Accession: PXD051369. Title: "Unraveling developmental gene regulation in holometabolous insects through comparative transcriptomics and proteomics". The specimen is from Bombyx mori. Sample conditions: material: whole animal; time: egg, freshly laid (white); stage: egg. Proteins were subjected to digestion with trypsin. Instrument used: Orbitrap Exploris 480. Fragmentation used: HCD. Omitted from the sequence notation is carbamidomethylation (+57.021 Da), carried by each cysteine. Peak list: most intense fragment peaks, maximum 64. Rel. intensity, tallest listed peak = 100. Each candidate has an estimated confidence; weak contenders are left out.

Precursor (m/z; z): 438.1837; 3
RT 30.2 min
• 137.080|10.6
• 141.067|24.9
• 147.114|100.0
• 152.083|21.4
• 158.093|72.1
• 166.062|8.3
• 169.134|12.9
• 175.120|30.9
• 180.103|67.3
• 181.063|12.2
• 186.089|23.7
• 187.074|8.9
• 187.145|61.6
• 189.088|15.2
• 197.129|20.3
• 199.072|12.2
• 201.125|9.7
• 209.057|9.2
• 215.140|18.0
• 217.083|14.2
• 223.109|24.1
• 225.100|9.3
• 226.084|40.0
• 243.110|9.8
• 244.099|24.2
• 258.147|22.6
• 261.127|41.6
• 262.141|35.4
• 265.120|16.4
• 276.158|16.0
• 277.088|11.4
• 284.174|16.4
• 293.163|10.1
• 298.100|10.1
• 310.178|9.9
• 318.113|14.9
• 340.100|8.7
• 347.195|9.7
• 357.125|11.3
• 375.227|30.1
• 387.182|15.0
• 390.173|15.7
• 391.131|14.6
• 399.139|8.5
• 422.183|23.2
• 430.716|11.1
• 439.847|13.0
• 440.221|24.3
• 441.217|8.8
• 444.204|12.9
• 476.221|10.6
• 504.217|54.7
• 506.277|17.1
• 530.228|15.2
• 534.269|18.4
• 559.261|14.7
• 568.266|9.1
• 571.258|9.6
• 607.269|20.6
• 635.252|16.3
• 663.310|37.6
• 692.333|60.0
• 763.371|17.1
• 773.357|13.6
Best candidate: CSESEIYCHK
How sure: 90%
PTMs: only the fixed ones
Molecular formula: C53H81N15O20S2
Calculated monoisotopic mass: 1311.5224 Da
Precursor mass error: +5.2 ppm
Identified fragments: [(147.114, "y1"), (607.269, "y4"), (284.174, "y2"), (444.204, "y3")]